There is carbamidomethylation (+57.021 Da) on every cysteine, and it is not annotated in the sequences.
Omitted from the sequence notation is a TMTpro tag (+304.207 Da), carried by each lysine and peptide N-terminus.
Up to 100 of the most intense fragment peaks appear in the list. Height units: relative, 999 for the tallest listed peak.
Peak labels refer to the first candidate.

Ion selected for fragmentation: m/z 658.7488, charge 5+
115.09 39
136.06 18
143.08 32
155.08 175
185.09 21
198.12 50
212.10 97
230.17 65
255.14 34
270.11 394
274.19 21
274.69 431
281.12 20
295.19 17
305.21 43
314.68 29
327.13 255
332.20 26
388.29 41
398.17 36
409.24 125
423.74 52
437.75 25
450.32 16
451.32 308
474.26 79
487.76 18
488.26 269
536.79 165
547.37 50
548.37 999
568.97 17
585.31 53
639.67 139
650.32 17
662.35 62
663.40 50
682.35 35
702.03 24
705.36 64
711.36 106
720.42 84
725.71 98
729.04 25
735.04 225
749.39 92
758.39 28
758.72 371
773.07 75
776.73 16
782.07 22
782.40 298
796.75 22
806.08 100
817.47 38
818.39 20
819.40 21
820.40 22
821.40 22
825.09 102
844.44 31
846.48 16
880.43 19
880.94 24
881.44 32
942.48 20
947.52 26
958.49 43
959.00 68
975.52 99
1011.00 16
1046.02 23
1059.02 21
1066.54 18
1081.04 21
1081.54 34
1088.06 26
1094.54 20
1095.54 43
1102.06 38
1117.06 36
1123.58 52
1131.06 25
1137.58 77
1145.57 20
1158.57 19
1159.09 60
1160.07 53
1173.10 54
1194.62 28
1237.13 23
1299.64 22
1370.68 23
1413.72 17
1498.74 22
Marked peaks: 451.32 y(1) +K; 548.37 y(2) +P; 274.69 y(2)²⁺; 663.40 y(3) +D; 332.20 y(3)²⁺; 720.42 y(4) +G; 817.47 y(5) +P; 409.24 y(5)²⁺; 437.75 y(6)²⁺ +G; 295.19 b(2)²⁺ +QR; 846.48 b(4) +QE; 423.74 b(4)²⁺; 975.52 b(5) +E; 488.26 b(5)²⁺; 536.79 b(6)²⁺ +P; 585.31 b(7)²⁺ +P; 662.35 b(9)²⁺ +PG; 568.97 b(12)³⁺ +PQR; 959.00 b(14)²⁺ +PD; 639.67 b(14)³⁺; 682.35 b(15)³⁺ +Q; 1066.54 b(16)²⁺ +S; 711.36 b(16)³⁺; 1102.06 b(17)²⁺ +A; 735.04 b(17)³⁺; 1137.58 b(18)²⁺ +A; 758.72 b(18)³⁺; 1173.10 b(19)²⁺ +A; 782.40 b(19)³⁺; 806.08 b(20)³⁺ +A; 1237.13 b(21)²⁺ +G; 825.09 b(21)³⁺; 958.49 b(5)-NH3; 844.44 b(12)-NH3²⁺; 947.52 a(5); 115.09 AA-CO internal; 143.08 AA internal; 155.08 PG internal; 212.10 GPG internal; 270.11 PGD internal; 327.13 GPGD internal; 305.21 whole tag
Peptide matches:
- QRQEEPPPGPQRPDQSAAAAGPGDPK (prob. 99%)
Molecular formula: C128[13C]14H227N39[15N]4O46
Monoisotopic mass: 3288.7096 Da
Precursor error: -0.6 ppm
Bonds covered: 19 of 25
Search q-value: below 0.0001

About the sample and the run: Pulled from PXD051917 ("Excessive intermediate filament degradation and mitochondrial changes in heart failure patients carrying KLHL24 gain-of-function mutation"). The biological material was derived from Homo sapiens. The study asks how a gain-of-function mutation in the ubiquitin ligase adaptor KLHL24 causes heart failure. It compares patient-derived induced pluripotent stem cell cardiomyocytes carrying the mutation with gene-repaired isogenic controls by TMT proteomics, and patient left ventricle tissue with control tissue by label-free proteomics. The digest was prepared with trypsin. MS instrument: Orbitrap Exploris 480 | fragmentation: HCD.